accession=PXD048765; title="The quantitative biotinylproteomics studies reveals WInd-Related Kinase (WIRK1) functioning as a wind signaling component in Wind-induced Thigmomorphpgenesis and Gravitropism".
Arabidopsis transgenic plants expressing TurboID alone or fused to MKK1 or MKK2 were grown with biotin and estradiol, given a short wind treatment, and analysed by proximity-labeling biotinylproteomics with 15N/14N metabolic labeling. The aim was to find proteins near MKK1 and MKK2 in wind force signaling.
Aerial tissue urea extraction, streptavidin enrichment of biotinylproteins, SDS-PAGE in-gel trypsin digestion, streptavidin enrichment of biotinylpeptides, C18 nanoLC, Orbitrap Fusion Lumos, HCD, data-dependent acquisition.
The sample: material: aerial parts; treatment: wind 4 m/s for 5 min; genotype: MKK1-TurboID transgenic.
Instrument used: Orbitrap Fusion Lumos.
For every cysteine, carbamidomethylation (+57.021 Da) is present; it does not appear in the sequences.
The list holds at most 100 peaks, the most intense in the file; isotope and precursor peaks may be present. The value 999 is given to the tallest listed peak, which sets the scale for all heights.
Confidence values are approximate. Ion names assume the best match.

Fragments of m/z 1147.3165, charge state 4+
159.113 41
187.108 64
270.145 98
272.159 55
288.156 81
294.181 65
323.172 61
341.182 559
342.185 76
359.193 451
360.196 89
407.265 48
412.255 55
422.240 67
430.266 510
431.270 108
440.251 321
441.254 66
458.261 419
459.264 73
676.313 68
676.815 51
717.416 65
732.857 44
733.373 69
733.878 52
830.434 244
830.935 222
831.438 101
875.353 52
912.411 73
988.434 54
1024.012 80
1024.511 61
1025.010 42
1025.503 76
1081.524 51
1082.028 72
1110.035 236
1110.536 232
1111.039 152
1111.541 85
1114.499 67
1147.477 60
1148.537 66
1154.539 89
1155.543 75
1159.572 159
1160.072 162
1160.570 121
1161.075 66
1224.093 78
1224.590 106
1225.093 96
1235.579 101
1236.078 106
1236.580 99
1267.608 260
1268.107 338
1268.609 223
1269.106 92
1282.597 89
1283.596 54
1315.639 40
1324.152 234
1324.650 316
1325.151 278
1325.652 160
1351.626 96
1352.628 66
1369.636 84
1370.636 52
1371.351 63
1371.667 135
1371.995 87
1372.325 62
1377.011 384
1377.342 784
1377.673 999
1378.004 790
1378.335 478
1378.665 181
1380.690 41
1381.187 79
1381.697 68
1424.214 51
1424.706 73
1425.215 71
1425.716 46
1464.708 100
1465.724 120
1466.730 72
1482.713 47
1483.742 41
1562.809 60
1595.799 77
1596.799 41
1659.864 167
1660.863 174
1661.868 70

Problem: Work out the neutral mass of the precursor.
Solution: The calculation (m/z − 1.00728) × 4 returns 4585.237 Da.

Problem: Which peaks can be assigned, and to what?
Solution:
430.266 → y4
717.416 → y7 +TSV
1562.809 → y15
1659.864 → y16 +P
830.434 → y16 2+
1024.012 → y19 2+ +SYH
1081.524 → y20 2+ +D
1110.035 → y21 2+ +G
1159.572 → y22 2+ +V
1224.093 → y23 2+ +E
1267.608 → y24 2+ +S
1324.152 → y25 2+ +L
1380.690 → y26 2+ +I
1424.214 → y27 2+ +S
1377.011 → y38 3+
187.108 → b2 +SV
288.156 → b3 +T
359.193 → b4 +A
458.261 → b5 +V
412.255 → y4-H2O
1315.639 → y25-NH3 2+
270.145 → b3-H2O
341.182 → b4-H2O
440.251 → b5-H2O
159.113 → a2
272.159 → int(VTA)
294.181 → int(VPP)
407.265 → int(PPVL)
342.185 → b4-H2O 13C
360.196 → b4 13C
431.270 → y4 13C
441.254 → b5-H2O 13C
459.264 → b5 13C
830.935 → y16 2+ 13C
831.438 → y16 2+ 13C2
1024.511 → y19 2+ 13C
1025.010 → y19 2+ 13C2
1025.503 → y19 2+ 13C3
1082.028 → y20 2+ 13C
1110.536 → y21 2+ 13C
1111.039 → y21 2+ 13C2
1111.541 → y21 2+ 13C3
1160.072 → y22 2+ 13C
1160.570 → y22 2+ 13C2
1161.075 → y22 2+ 13C3
1224.590 → y23 2+ 13C
1225.093 → y23 2+ 13C2
1268.107 → y24 2+ 13C
1268.609 → y24 2+ 13C2
1269.106 → y24 2+ 13C3
1324.650 → y25 2+ 13C
1325.151 → y25 2+ 13C2
1325.652 → y25 2+ 13C3
1377.342 → y38 3+ 13C
1377.673 → y38 3+ 13C2
1378.004 → y38 3+ 13C3
1381.187 → y26 2+ 13C
1381.697 → y26 2+ 13C2
1424.706 → y27 2+ 13C
1425.215 → y27 2+ 13C2
1425.716 → y27 2+ 13C3
1660.863 → y16 13C
1661.868 → y16 13C2

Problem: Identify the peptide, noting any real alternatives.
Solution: SVTAVPPVLTCEDLEQSILSEVGDSYHPPPPPVDQDTSVPSVK
Assignment confidence: 99%

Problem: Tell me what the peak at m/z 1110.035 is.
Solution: m/z 1110.035 is assigned as y21 2+, that is, the last 21 residues (GDSYHPPPPPVDQDTSVPSVK), charge 2+.

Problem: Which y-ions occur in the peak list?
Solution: y4, y7, y15, y16, y19, y20, y21, y22, y23, y24, y25, y26, y27 and y38.